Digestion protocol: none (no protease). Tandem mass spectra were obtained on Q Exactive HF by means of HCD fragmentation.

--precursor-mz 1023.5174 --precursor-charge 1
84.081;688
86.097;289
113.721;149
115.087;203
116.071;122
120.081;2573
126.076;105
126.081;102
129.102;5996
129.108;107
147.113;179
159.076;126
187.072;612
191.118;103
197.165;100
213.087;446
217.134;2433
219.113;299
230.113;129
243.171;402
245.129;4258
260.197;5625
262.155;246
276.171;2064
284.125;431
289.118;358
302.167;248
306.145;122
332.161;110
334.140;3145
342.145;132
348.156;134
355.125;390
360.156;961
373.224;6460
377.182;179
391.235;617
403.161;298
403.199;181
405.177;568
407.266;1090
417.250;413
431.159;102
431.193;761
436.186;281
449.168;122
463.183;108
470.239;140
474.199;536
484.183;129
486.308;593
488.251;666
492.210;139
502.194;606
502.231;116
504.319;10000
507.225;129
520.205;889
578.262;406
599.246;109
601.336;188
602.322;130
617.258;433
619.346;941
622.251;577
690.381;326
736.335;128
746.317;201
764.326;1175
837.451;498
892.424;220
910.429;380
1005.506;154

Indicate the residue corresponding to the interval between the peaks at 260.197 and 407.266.
The difference is 147.069, which corresponds to phenylalanine (F), residue mass 147.068.

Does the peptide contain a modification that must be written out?
The answer is no.

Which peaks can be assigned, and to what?
260.197 y2, 407.266 y3, 504.319 y4, 619.346 y5, 690.381 y6, 837.451 y7, 187.072 b2, 334.140 b3, 405.177 b4, 520.205 b5, 617.258 b6, 764.326 b7, 892.424 b8, 486.308 y4-H2O, 601.336 y5-H2O, 602.322 y5-NH3, 502.194 b5-H2O, 599.246 b6-H2O, 746.317 b7-H2O, 159.076 a2, 306.145 a3, 377.182 a4, 492.210 a5, 736.335 a7, 1005.506 prec-H2O, 191.118 internal FA-CO, 213.087 internal DP, 217.134 internal PF-CO, 219.113 internal FA, 245.129 internal PF, 276.171 internal FK, 284.125 internal ADP, 348.156 internal EFA, 360.156 internal DPF, 373.224 internal PFK, 431.193 internal FADP, 463.183 internal EFAD, 488.251 internal DPFK, 84.081 Imm-K-NH3, 86.097 Imm-L/I, 120.081 Imm-F

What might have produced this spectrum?
GEFADPFKL
Conf.: high, 99%

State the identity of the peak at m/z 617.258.
Assignment for m/z 617.258: b6, i.e. the first 6 residues (GEFADP), charge 1+.

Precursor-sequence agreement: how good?
The calculated value is m/z 1023.5146, and the resulting error is +2.8 ppm.

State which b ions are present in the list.
b2, b3, b4, b5, b6, b7 and b8.

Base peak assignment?
The ion observed at m/z 504.319 is y4. It represents the last 4 residues (PFKL), charge 1+.